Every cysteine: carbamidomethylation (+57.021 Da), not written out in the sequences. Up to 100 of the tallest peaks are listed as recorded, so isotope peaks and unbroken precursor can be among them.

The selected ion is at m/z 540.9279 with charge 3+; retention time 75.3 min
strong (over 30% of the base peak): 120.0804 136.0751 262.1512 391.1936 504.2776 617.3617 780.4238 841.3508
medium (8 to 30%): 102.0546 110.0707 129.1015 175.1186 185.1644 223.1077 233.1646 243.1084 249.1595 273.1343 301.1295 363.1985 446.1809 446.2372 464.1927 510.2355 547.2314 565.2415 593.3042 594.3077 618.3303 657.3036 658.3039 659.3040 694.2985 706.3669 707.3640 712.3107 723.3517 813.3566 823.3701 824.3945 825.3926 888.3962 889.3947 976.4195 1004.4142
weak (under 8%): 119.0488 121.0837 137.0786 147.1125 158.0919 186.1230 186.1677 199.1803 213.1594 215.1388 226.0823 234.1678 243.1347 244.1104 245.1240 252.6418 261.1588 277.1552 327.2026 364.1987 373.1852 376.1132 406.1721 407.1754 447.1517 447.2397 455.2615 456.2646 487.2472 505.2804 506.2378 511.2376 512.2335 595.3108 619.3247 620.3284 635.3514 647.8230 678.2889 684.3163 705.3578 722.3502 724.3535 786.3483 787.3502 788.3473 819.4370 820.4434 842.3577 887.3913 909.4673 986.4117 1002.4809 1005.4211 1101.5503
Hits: {"HYYTFEYIIESR": "high"}
Modifications: none
Calculated mass: 1619.7620 Da
Explained intensity: 61%
Bonds covered: 10 of 11
Taxon: Pisum sativum
Precursor neutral mass: 1619.762 Da
Order not fixed by the main ion series: H1-Y2
Interpreted peaks: 102.0546 = immonium E, 110.0707 = immonium H, 120.0804 = immonium F, 121.0837 = immonium F isotope, 136.0751 = immonium Y, 137.0786 = immonium Y isotope, 158.0919 = y1-NH3, 175.1186 = y1, 215.1388 = int IE-CO, 243.1347 = int IE, 245.1240 = y2-NH3, 249.1595 = int YI-CO, 252.6418 = y4 2+, 262.1512 = y2, 273.1343 = a2, 277.1552 = int YI, 301.1295 = b2, 373.1852 = y3-H2O, 391.1936 = y3, 446.1809 = b3-H2O, 464.1927 = b3, 487.2472 = y4-NH3, 504.2776 = y4, 505.2804 = y4 isotope, 547.2314 = b4-H2O, 565.2415 = b4, 617.3617 = y5, 684.3163 = a5, 694.2985 = b5-H2O, 712.3107 = b5, 780.4238 = y6, 813.3566 = a6, 841.3508 = b6, 842.3577 = b6 isotope, 909.4673 = y7, 976.4195 = a7, 986.4117 = b7-H2O, 1004.4142 = b7, 1005.4211 = b7 isotope
Likely also present: VLNQYLTEFM(+15.99)STR (3+, m/z 539.94): 213.1594 = b2, 327.2026 = b3, 363.1985 = y3, 455.2615 = b4, 510.2355 = y4, 657.3036 = y5, 786.3483 = y6, 887.3913 = y7

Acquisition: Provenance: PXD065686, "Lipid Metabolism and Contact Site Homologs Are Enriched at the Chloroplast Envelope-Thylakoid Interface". The sample originates from Lathyrus oleraceus. Sample details: material: chloroplast membrane fraction; extract: sucrose gradient membrane fraction, in-gel tryptic digest. Digestion protease: trypsin. Run on Orbitrap Eclipse.